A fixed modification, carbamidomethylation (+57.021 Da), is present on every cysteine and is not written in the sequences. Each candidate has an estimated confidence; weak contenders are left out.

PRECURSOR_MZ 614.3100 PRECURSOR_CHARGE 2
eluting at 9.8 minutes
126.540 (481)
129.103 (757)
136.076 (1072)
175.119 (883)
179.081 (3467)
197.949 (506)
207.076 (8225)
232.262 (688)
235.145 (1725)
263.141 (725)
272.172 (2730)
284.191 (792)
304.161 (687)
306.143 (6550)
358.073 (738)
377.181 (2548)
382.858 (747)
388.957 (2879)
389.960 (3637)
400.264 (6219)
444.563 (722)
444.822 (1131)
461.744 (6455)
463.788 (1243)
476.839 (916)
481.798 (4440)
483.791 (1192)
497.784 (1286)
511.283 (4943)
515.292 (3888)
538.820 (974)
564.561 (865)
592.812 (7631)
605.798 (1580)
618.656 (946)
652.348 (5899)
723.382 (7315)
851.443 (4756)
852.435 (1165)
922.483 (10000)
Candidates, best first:
* [Carbamyl]-YVAQAHDKPR - fairly high, 90%
PTMs: carbamylation on the N-terminus
Share of listed intensity explained: 67%
Cleavages seen: 9 of 9
Protein match: Heat shock protein 75 kDa, mitochondrial (TRAP1, Q12931)
Residues: 317-326
Protein's organism: Homo sapiens
Residues whose order the peaks leave open: none
Ions assigned:
| m/z | ion |
|---|---|
| 136.076 | Y immonium |
| 175.119 | y1+ |
| 179.081 | a1+ |
| 207.076 | b1+ |
| 272.172 | y2+ |
| 306.143 | b2+ |
| 377.181 | b3+ |
| 400.264 | y3+ |
| 461.744 | y8++ |
| 511.283 | y9++ |
| 515.292 | y4+ |
| 605.798 | p-NH3++ |
| 652.348 | y5+ |
| 723.382 | y6+ |
| 851.443 | y7+ |
| 922.483 | y8+ |

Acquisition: Sample origin: Homo sapiens. Sample conditions: run type: fraction series; strain: HEK293; material: cells; fraction: 21. The peptides result from digestion with trypsin. MS/MS fragmentation: HCD.